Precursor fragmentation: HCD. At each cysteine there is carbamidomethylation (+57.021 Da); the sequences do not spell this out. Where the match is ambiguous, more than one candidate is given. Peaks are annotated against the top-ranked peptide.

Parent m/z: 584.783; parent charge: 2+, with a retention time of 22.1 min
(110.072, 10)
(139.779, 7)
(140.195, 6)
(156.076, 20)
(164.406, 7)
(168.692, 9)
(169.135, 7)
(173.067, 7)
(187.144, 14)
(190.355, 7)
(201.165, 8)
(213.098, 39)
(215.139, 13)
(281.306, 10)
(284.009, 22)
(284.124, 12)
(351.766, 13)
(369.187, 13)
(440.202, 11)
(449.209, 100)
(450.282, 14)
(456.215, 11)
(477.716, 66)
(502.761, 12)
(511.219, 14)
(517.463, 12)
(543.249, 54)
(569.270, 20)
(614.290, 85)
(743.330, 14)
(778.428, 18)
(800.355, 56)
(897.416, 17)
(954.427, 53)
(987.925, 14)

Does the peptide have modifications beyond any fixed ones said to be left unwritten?
No, none to report.

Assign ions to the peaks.
156.076	y1
213.098	y2
369.187	y4
456.215	y5
543.249	y6
614.290	y7
743.330	y8
800.355	y9
897.416	y10
449.209	y10(2+)
954.427	y11
477.716	y11(2+)
215.139	b2
440.202	y10-18(2+)
187.144	a2
284.124	int PGE
110.072	Imm-H

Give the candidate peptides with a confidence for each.
LTGPGEASSGVGH
Reliability: 99%
Also possible: none